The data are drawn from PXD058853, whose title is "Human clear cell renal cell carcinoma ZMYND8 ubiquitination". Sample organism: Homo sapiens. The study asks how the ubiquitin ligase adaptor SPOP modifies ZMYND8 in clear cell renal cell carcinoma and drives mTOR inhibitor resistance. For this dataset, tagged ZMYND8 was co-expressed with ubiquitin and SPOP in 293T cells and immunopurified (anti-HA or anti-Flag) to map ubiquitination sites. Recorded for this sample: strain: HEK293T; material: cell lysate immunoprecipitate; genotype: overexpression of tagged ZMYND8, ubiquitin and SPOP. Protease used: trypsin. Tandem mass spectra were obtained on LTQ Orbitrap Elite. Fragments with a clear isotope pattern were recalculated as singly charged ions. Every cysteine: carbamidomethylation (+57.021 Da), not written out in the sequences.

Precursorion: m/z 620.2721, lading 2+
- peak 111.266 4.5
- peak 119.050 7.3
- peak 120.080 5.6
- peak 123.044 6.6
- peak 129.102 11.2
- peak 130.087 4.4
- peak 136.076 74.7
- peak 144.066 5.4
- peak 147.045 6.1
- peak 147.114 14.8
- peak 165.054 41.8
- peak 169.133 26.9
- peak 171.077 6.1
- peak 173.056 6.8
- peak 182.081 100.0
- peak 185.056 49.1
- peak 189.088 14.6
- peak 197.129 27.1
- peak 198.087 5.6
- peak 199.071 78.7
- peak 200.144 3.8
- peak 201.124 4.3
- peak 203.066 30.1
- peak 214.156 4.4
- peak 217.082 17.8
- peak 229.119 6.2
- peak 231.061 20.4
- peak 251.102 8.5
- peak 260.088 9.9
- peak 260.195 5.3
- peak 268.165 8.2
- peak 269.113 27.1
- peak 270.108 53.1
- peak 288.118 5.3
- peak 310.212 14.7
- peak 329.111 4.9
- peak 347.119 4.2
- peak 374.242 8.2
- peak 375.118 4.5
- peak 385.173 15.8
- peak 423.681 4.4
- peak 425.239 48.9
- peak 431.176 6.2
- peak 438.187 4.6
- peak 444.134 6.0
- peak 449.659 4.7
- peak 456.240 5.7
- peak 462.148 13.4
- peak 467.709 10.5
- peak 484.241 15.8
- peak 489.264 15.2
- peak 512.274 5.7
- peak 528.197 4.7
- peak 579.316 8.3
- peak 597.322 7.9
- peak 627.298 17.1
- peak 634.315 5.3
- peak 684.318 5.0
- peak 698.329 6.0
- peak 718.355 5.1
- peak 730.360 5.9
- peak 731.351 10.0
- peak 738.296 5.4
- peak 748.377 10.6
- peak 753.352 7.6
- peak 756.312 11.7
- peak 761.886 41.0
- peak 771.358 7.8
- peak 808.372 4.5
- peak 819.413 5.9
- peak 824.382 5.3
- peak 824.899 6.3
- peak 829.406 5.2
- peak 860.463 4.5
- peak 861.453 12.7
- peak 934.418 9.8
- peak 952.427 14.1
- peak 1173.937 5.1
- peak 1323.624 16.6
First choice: DTAPVLDSDGSY (confident)
Modified residues: none
Molecular formula: C52H78N12O23
Theoretical neutral mass: 1238.5303 Da
Precursor error: -0.5 ppm
Matched intensity: 65%
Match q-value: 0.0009
Explained peaks:
mz,ion
182.081,y1
269.113,y2
528.197,y5
756.312,y7
952.427,y9
217.082,b2
288.118,b3
385.173,b4
484.241,b5
597.322,b6
251.102,y2-H2O
738.296,y7-H2O
934.418,y9-H2O
199.071,b2-H2O
270.108,b3-H2O
579.316,b6-H2O
189.088,a2
169.133,internal-PV-CO
173.056,internal-DG
185.056,internal-DS-H2O
197.129,internal-PV
201.124,internal-LD-CO
203.066,internal-DS
229.119,internal-LD
260.088,internal-SDG
268.165,internal-APV
310.212,internal-PVL
347.119,internal-SDGS
375.118,internal-DSDG
425.239,internal-PVLD
431.176,internal-LDSD
512.274,internal-PVLDS
627.298,internal-PVLDSD
136.076,Imm-Y